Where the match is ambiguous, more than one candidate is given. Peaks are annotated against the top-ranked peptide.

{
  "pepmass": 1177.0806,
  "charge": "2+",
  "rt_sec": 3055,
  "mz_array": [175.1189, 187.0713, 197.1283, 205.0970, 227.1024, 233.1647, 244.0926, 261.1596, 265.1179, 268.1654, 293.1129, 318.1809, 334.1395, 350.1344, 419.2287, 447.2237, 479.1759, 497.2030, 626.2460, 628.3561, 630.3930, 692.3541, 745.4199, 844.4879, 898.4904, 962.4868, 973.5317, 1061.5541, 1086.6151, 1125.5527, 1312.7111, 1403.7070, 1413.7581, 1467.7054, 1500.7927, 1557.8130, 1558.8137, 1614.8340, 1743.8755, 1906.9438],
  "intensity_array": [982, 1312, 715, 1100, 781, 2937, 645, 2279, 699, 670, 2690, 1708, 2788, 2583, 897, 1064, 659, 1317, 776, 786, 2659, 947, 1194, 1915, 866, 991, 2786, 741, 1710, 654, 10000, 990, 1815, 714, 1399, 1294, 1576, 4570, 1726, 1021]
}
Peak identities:
630.3930  y5
745.4199  y6
844.4879  y7
973.5317  y8
1086.6151  y9
1312.7111  y11
1413.7581  y12
1500.7927  y13
1557.8130  y14
1614.8340  y15
1743.8755  y16
1906.9438  y17
261.1596  b2
318.1809  b3
447.2237  b4
233.1647  a2
419.2287  a4
187.0713  internal-GE
205.0970  internal-FG
227.1024  internal-PE
244.0926  internal-EGG
265.1179  internal-EY-CO
293.1129  internal-EY
334.1395  internal-FGE
350.1344  internal-GEY
479.1759  internal-GEYE
497.2030  internal-FGEY
1558.8137  y14 isotope
Rank 1: IFGEYEGGSTPEIEVDRLQTL
Estimated confidence: 0.99
Not ruled out: none
PTMs: none
Matched intensity: 85%
Backbone bonds with an ion: 14 of 20
Precursor neutral mass: 2352.147 Da

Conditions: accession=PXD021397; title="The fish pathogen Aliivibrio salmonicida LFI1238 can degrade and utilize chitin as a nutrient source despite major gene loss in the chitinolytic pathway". The sample originates from Aliivibrio salmonicida LFI1238. Protease used: trypsin. For these measurements the instrument was Q Exactive and fragmentation was done by HCD.